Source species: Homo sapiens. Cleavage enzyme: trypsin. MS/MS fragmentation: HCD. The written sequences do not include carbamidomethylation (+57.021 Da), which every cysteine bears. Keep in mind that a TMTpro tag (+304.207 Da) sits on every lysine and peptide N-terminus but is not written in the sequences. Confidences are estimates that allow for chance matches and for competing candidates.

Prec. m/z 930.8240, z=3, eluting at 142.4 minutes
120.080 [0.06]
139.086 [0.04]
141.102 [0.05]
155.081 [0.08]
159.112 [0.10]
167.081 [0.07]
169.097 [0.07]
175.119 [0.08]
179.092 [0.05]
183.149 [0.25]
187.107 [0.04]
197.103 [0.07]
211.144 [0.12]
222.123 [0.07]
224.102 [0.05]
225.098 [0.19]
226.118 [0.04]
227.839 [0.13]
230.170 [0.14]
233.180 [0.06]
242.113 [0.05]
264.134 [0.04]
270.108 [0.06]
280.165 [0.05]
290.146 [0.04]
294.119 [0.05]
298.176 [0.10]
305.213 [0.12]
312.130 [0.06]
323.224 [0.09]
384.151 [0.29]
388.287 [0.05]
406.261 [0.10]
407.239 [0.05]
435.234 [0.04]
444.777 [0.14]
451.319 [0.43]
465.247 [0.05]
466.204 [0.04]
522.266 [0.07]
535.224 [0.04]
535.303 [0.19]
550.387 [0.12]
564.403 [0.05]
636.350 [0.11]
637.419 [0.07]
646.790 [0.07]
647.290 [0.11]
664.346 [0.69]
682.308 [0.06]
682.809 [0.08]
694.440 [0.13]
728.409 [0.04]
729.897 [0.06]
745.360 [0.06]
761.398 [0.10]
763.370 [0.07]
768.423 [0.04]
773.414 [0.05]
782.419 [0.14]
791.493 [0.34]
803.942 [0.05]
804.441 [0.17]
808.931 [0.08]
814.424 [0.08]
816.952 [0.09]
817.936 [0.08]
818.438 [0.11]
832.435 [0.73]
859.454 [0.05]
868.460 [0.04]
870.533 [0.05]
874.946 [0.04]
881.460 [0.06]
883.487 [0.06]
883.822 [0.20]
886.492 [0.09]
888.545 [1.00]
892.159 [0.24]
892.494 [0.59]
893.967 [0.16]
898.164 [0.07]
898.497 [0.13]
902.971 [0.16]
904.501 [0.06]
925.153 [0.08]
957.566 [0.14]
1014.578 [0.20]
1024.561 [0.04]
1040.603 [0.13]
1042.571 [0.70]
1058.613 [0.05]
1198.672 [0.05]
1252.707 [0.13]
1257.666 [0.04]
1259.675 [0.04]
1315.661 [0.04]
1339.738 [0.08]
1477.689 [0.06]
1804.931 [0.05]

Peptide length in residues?
21 residues.

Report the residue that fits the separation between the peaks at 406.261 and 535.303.
Taking the difference yields 129.042, in agreement with glutamate (E), residue mass 129.043.

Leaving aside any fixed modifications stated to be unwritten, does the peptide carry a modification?
Yes. What should be reported: phosphorylation on S15.

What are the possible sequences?
TEEPAPIPISHSATS(+79.97)PPGSVK, 95%

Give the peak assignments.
{"y6": 888.545, "b5": 832.435, "b7": 1042.571, "b3": 664.346, "y1": 451.319, "y5": 791.493, "internal PI-CO": 183.149, "a7": 1014.578, "b2": 535.303, "internal SH": 225.098, "a5": 804.441, "b15-H3PO4++": 902.971, "y6++": 444.777, "y7-H3PO4": 957.566, "b12++": 782.419, "parent-H3PO4+++ iso1": 898.497, "b9": 1252.707, "y4": 694.440, "y2": 550.387, "internal PI": 211.144, "intact tag": 305.213, "a3": 636.350, "b13++ iso1": 818.438, "internal PIS": 298.176, "b1": 406.261, "internal SV-CO": 159.112, "b4": 761.398, "b13-H2O++": 808.931, "b13++": 817.936, "parent-NH3+++": 925.153, "b5-H2O": 814.424, "internal PG": 155.081, "b10": 1339.738, "internal SH-CO": 197.103, "internal PA": 169.097, "parent-H3PO4+++": 898.164, "y3": 637.419, "internal PISHS": 522.266, "b11-H2O++": 729.897, "internal SHS": 312.130, "internal PIS-H2O": 280.165, "b12-H2O++": 773.414, "y8-H3PO4": 1058.613, "b14-H2O++": 859.454, "internal PA-CO": 141.102, "y6-H2O": 870.533, "internal PGS": 242.113, "b15-H3PO4": 1804.931, "internal PGS-H2O": 224.102, "internal SHS-H2O": 294.119, "internal PISH": 435.234, "internal SV": 187.107, "y14++": 874.946, "b14++": 868.460, "b7-H2O": 1024.561}

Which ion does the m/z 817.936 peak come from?
Assignment for m/z 817.936: b13++, i.e. the first 13 residues (TEEPAPIPISHSA), charge 2+.

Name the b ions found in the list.
b1, b2, b3, b4, b5, b7, b9, b10, b12, b13 and b14.